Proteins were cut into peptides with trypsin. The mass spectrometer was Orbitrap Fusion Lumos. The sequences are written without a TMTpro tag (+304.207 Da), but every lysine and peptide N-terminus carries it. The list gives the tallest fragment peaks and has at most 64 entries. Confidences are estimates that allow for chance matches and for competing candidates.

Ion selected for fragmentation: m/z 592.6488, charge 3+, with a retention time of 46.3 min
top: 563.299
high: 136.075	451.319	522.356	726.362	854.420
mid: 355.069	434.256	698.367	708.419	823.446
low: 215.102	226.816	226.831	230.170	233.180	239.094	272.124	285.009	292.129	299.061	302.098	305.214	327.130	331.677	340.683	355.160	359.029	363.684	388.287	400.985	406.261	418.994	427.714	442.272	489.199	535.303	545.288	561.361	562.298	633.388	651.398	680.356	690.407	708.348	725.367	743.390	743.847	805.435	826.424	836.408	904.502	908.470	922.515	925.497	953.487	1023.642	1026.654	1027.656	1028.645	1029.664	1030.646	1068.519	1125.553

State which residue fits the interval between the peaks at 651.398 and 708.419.
Subtraction gives 57.021, which matches the residue mass of glycine (G) (57.021).

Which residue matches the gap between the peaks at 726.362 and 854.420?
Peak-to-peak difference 128.058; matches glutamine (Q), residue mass 128.059.

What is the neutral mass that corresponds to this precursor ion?
Taking the proton mass 1.00728 off the m/z and then multiplying by 3 gives 1774.925 Da.

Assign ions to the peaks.
451.32 [y1]; 522.36 [y2]; 651.40 [y3]; 708.42 [y4]; 823.45 [y5]; 922.52 [y6]; 434.26 [b1]; 563.30 [b2]; 726.36 [b3]; 854.42 [b4]; 953.49 [b5]; 1068.52 [b6]; 633.39 [y3-H2O]; 690.41 [y4-H2O]; 805.44 [y5-H2O]; 904.50 [y6-H2O]; 545.29 [b2-H2O]; 708.35 [b3-H2O]; 836.41 [b4-H2O]; 406.26 [a1]; 535.30 [a2]; 698.37 [a3]; 826.42 [a4]; 925.50 [a5]; 215.10 [internal VD]; 272.12 [internal VDG]; 292.13 [internal YQ]; 302.10 [internal DGE]; 136.08 [immonium Y]; 305.21 [whole tag]

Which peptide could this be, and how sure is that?
EEYQVDGEAK
How sure: secure

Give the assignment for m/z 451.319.
What appears at m/z 451.319 is y1, namely the last residue (K), charge 1+.